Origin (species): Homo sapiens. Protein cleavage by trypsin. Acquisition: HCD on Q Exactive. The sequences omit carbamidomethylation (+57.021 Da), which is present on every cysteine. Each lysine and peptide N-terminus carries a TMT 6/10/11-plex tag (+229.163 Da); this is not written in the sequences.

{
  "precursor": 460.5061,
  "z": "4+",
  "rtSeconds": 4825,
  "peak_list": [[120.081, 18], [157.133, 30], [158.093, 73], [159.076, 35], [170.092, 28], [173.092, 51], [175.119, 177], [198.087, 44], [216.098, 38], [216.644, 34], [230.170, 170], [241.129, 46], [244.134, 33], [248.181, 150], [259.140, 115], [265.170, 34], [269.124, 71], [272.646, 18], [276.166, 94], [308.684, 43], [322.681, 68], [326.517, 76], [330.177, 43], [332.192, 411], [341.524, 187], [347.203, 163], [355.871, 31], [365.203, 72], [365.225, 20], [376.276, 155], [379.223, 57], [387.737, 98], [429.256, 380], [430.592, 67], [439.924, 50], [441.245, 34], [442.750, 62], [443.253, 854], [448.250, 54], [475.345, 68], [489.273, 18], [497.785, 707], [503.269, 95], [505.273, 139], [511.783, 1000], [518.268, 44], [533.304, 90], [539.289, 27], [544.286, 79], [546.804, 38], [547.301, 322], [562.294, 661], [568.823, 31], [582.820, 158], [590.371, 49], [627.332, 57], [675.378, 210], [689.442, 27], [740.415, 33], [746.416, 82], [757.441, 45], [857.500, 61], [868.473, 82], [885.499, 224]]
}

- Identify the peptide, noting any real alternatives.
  {"ERELQHAALGGTATR": "confident"}

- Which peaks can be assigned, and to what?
  158.093 -> y1-NH3 | 159.076 -> int. GT | 173.092 -> int. TA | 175.119 -> y1 | 198.087 -> int. GGT-H2O | 216.098 -> int. GGT | 230.170 -> tag ion | 244.134 -> y5-H2O++ | 259.140 -> y2-NH3 | 272.646 -> y6-H2O++ | 276.166 -> y2 | 322.681 -> b3++ | 330.177 -> y3-NH3 | 341.524 -> b6+++ | 347.203 -> y3 | 365.203 -> b7+++ | 379.223 -> b4++ | 443.253 -> b5++ | 448.250 -> y4 | 503.269 -> b6-NH3++ | 505.273 -> y5 | 511.783 -> b6++ | 544.286 -> y6-H2O | 547.301 -> b7++ | 562.294 -> y6 | 582.820 -> b8++ | 627.332 -> b3-NH3 | 675.378 -> y7 | 740.415 -> b4-NH3 | 746.416 -> y8 | 757.441 -> b4 | 857.500 -> a5 | 868.473 -> b5-NH3 | 885.499 -> b5

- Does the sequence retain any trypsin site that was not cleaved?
  1 skipped, after R2.